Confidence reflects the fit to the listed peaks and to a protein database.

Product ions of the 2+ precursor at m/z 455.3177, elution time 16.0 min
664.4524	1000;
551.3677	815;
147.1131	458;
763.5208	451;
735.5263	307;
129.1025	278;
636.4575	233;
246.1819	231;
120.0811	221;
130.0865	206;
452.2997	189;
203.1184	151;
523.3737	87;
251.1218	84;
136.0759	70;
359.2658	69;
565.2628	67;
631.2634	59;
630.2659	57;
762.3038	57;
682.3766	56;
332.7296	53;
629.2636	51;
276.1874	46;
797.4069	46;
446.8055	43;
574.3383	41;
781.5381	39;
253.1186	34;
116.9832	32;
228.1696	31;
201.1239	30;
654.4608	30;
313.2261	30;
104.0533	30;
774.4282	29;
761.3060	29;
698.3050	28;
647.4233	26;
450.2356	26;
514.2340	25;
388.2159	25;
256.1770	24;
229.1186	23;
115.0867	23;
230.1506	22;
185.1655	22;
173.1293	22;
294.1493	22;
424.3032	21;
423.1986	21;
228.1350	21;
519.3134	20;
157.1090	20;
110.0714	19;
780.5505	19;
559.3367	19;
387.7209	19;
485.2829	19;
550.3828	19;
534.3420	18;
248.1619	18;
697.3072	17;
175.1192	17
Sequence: RVPVVLVK
Certainty: 98%
PTMs: none
Formula: C43H80N12O9
Calculated monoisotopic mass: 908.6171 Da
Intensity explained: 73%
Bonds covered: 5 of 7
Order not shown by the fragments: R1-V2, P3-V4
Peak identities: 129.1025 = y1-H2O, 130.0865 = y1-NH3, 147.1131 = y1, 228.1696 = y2-H2O, 246.1819 = y2, 256.1770 = b2, 276.1874 = b5++, 332.7296 = b6++, 359.2658 = y3, 424.3032 = a4, 446.8055 = prec-NH3++, 452.2997 = b4, 523.3737 = a5, 534.3420 = b5-NH3, 551.3677 = b5, 636.4575 = a6, 647.4233 = b6-NH3, 654.4608 = y6, 664.4524 = b6, 735.5263 = a7, 763.5208 = b7

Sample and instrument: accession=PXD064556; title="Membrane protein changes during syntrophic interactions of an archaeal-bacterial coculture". Species listed for the study: Nitratidesulfovibrio vulgaris str. Hildenborough and Methanococcus maripaludis S2. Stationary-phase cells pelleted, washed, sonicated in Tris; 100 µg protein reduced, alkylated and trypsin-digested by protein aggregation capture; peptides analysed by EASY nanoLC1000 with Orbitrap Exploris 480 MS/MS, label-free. Enzyme used for proteolysis: trypsin. Spectra were acquired by HCD fragmentation; the instrument was Orbitrap Exploris 480.